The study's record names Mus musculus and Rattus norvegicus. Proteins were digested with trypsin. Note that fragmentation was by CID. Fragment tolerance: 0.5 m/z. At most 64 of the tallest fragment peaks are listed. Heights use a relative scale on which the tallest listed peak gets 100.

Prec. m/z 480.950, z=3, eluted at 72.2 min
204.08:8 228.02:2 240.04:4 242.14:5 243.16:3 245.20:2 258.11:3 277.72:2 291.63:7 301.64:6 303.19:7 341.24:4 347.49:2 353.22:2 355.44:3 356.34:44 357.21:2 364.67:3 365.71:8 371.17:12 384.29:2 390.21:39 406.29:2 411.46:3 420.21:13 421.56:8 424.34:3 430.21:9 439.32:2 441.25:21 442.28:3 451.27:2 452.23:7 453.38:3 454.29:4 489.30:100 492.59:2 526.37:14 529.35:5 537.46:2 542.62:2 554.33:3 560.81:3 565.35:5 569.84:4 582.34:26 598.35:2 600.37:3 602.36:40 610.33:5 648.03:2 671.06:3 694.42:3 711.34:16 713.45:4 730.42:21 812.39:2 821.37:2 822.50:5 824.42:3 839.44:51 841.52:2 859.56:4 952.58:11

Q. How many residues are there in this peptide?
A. Residue count: 13.

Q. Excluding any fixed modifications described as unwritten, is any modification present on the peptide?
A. No reportable modification.

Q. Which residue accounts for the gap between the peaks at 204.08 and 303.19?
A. Gap: 99.11 | Match: valine (V) | Residue mass: 99.07

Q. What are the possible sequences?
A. LQNILEQIVSVGK
Confidence: very strong

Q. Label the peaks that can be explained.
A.
y5 489.30
b7 839.44
b6++ 356.34
y6 602.36
y4 390.21
b5 582.34
y7 730.42
a4 441.25
b6 711.34
b9++ 526.37
b7++ 420.21
b8 952.58
y8++ 430.21
y7++ 365.71
y2 204.08
b4-NH3 452.23
y3 303.19
y6++ 301.64
b5-NH3 565.35
b2 242.14
y8 859.56
b10++ 569.84
y11++ 600.37
b4-H2O 451.27